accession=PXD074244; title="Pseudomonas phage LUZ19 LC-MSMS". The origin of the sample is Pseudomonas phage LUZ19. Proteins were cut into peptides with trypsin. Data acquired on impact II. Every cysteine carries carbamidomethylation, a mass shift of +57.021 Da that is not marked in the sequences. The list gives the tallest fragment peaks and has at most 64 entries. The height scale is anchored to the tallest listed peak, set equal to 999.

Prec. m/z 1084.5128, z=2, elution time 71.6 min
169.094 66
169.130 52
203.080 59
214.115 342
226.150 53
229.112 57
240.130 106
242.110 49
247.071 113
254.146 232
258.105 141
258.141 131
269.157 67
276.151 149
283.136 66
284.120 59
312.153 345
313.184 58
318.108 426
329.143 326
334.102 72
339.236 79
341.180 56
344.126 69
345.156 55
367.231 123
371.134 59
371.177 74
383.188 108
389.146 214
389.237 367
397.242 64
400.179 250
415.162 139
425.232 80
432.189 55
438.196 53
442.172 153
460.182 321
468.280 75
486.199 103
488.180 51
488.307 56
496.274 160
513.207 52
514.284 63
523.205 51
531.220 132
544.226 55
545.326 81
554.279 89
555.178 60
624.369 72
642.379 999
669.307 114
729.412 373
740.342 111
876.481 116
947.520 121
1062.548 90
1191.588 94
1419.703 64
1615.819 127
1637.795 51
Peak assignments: b3 (214.115), SPG internal (242.110), y2-18 (258.141), y2 (276.151), DAP internal (284.120), AMD internal (318.108), SPGV internal (341.180), b4 (345.156), PGVL internal (367.231), DAPV internal (383.188), AAMD internal (389.146), y3 (389.237), MDAP internal (415.162), a5 (432.189), b5-18 (442.172), b5 (460.182), y4 (488.307), PGVLE internal (496.274), b6-18 (513.207), b6 (531.220), y5 (545.326), y6-18 (624.369), y6 (642.379), y7 (729.412), y8 (876.481), y9 (947.520), y10 (1062.548), y11 (1191.588), y15 (1637.795)
Candidate: AAAMDAPVDLEDAFSPGVLEK and a sodium ion in place of a proton (+21.982 Da), position not fixed by the fragments (strong, 90%)
From protein: Major capsid protein (gp32, A9J7B7); Position in protein: 137-157; Observed mass: 2167.011 Da